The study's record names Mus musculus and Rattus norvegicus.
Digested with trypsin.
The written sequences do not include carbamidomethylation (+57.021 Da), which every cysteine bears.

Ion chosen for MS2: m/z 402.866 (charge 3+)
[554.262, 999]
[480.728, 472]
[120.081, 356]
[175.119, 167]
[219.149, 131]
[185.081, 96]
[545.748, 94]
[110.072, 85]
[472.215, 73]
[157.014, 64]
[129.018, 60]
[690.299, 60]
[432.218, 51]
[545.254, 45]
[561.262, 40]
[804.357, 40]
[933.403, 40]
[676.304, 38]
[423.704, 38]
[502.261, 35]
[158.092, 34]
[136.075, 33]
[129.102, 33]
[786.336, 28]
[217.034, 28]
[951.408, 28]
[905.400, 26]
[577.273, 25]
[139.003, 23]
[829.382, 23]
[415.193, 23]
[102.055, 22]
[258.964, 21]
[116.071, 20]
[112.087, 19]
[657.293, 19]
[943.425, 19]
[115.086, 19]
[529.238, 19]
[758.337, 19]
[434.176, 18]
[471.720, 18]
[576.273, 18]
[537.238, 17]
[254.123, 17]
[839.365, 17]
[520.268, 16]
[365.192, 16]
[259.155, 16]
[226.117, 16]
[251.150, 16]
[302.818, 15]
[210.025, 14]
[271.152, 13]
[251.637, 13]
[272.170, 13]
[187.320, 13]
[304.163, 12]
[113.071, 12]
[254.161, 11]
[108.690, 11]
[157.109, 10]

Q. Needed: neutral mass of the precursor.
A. Multiplying (m/z − 1.00728) by 3 gives a neutral mass of 1205.576 Da.

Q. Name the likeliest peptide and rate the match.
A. VFNREEQER, 0.99

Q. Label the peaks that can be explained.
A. 102.06 = immonium E, 112.09 = immonium R-NH3, 120.08 = immonium F, 157.11 = y1-H2O, 158.09 = y1-NH3, 175.12 = y1, 219.15 = a2, 271.15 = int. NR, 304.16 = y2, 415.19 = y3-NH3, 423.70 = y6 2+, 432.22 = y3, 471.72 = y7-H2O 2+, 472.22 = y7-NH3 2+, 480.73 = y7 2+, 529.24 = int. NREE, 545.25 = y8-H2O 2+, 545.75 = y8-NH3 2+, 554.26 = y8 2+, 561.26 = y4, 690.30 = y5, 758.34 = b6-NH3, 829.38 = y6-NH3, 943.43 = y7-NH3

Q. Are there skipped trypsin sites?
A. The missed-cleavage count is 1, with no cut after R4.

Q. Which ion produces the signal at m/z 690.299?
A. The peak at m/z 690.299 is the ion y5, which here means the last 5 residues (EEQER), charge 1+.

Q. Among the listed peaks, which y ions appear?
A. y1, y2, y3, y4, y5, y6, y7 and y8.

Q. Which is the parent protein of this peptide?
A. Protocadherin 9 (Pcdh9, F8VPK8, Mus musculus), residues 529 to 537; number of other genes with the same peptide: 1.